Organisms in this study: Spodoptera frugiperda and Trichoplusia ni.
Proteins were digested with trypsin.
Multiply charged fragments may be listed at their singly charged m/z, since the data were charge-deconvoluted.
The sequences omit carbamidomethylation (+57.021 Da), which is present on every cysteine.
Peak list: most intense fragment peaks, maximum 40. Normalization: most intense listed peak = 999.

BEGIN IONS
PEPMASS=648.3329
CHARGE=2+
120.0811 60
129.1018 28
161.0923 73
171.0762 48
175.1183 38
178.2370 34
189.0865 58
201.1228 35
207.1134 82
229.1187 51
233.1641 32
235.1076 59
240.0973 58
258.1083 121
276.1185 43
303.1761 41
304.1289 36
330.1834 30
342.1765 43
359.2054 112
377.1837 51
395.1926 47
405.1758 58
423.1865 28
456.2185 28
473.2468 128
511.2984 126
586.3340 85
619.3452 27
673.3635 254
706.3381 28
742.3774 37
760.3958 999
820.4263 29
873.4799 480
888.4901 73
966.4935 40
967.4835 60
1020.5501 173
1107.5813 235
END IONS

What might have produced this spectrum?
1) TSSFLSSLNPSR (near certain)

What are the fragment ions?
{"imm(F)": 120.0811, "a2": 161.0923, "b2-H2O": 171.0762, "y1": 175.1183, "b2": 189.0865, "int(LS)": 201.1228, "int(SF-CO)": 207.1134, "int(SF)": 235.1076, "b3-H2O": 258.1083, "b3": 276.1185, "y3-NH3": 342.1765, "y3": 359.2054, "a4": 395.1926, "b4-H2O": 405.1758, "b4": 423.1865, "y4-NH3": 456.2185, "y4": 473.2468, "y5": 586.3340, "y6": 673.3635, "y7-H2O": 742.3774, "y7": 760.3958, "y8": 873.4799, "y9": 1020.5501, "y10": 1107.5813}

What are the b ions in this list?
b2, b3 and b4.

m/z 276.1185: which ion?
You are looking at b3 at m/z 276.1185, which corresponds to the first 3 residues (TSS), charge 1+.

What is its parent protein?
E3 ubiquitin-protein ligase (LOC118262701, A0A9R0DUG3, Spodoptera frugiperda), residues 1301 to 1312 (shared; other genes: 2).

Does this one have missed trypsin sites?
Zero.